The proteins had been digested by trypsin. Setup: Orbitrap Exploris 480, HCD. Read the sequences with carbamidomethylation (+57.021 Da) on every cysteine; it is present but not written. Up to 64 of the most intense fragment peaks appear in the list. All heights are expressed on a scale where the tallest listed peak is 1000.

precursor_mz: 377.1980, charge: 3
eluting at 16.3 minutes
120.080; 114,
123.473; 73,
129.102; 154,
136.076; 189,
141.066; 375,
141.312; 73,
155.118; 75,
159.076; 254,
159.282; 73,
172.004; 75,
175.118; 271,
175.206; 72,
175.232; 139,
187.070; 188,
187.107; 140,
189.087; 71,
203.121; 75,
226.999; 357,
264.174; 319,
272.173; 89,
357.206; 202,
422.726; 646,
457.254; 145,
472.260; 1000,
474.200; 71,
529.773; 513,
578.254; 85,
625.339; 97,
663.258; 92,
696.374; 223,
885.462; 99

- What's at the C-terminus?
  That is arginine (R).

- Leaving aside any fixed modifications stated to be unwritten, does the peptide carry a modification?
  None.

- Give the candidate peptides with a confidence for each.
  ADVMADRVPR - secure, 99%

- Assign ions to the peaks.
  {"y8(2+)": 472.26, "y7(2+)": 422.73, "y9(2+)": 529.77, "y4(2+)": 264.17, "y1": 175.12, "a2": 159.08, "y6-17": 696.37, "y6(2+)": 357.21, "b2": 187.07, "y5-17": 625.34, "y2": 272.17}

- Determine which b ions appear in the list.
  b2.